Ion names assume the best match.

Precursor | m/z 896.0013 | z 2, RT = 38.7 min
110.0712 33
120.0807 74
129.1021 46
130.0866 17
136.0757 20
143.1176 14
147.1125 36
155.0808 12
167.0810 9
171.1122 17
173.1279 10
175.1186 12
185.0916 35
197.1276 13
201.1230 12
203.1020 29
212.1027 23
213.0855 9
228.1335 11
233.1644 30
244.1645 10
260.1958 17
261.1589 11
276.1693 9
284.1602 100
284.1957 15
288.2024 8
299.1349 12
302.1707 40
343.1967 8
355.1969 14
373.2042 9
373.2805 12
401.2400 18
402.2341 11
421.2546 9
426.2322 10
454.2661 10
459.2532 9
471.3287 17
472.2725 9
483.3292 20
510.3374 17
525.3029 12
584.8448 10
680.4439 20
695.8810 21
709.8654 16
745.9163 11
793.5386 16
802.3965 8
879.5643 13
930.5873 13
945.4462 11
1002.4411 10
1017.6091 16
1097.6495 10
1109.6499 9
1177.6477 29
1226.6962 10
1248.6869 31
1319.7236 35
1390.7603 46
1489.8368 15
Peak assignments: 110.0712: immonium H; 129.1021: y1-H2O; 130.0866: y1-NH3; 143.1176: internal VA-CO; 147.1125: y1; 171.1122: internal VA; 173.1279: internal TV-CO; 185.0916: b2-H2O; 201.1230: internal TV; 203.1020: b2; 260.1958: y2; 284.1602: b3-H2O; 284.1957: internal LGL; 302.1707: b3; 373.2805: y3; 401.2400: b4; 421.2546: internal HLGL; 454.2661: b5-H2O; 472.2725: b5; 510.3374: y4; 525.3029: b6-H2O; 680.4439: y6; 695.8810: y13^2; 709.8654: b14^2; 930.5873: y8; 1017.6091: y9; 1177.6477: y10; 1248.6869: y11; 1319.7236: y12; 1390.7603: y13; 1489.8368: y14
Likeliest peptide: TTVVAAAC(+57.02)SHLGLHLLK
Confidence in the match: 0.99
Competing matches: none close
Modified residues: carbamidomethylation on C8
Molecular formula: C79H135N23O22S
Precursor mass error: +0.4 ppm
Backbone bonds with an ion: 13 of 16
Protein match: Peroxisomal ATPase PEX6 (PEX6, Q13608)
Organism: Homo sapiens
Measured neutral mass: 1789.988 Da
Residues whose order the peaks leave open: H10-L11, G12-L13

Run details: In terms of species, the sample is from Homo sapiens. Experimental condition: run type: fraction series; strain: MHCC97H; material: cells; health: hepatocellular carcinoma; method: Q Exactive, data-dependent LC-MS/MS. The fragmentation method was HCD.